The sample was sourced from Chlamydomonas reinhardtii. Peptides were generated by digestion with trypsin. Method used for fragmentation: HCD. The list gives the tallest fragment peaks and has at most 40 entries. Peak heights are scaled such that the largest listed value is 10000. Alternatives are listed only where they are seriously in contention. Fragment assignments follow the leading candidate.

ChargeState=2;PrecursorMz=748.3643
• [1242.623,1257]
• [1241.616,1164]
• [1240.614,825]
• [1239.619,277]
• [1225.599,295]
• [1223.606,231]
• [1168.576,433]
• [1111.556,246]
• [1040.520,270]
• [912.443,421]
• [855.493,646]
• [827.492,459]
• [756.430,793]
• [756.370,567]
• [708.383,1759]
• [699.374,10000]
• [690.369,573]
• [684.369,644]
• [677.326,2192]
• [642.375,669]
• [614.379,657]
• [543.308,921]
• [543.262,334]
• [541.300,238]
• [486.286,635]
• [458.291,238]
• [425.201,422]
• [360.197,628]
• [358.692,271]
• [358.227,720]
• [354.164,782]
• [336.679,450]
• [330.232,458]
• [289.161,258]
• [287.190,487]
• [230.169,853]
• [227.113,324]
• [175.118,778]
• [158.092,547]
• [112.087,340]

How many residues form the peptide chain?
The peptide is 15 residues long.

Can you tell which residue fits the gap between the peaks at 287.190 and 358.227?
Observed 71.037, residue mass 71.037, matched to alanine (A).

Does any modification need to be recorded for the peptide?
Yes, the peptide is modified: a TMT 6/10/11-plex tag on the N-terminus and phosphorylation on S11.

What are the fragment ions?
175.118 (y1), 289.161 (y3), 360.197 (y4), 287.190 (b1), 358.227 (b2), 486.286 (b3), 543.308 (b4), 642.375 (b5), 855.493 (b8), 158.092 (y1-NH3), 543.262 (y7-H3PO4), 756.370 (y10-H3PO4), 1040.520 (y13-H3PO4), 1111.556 (y14-H3PO4), 330.232 (a2), 458.291 (a3), 614.379 (a5), 827.492 (a8), 699.374 (parent-H3PO4(2+)), 112.087 (immonium R-NH3), 230.169 (whole tag)

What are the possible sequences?
[+229.1629]-GAQGVGGVGGS[+79.9663]AGGR
Match confidence: 0.99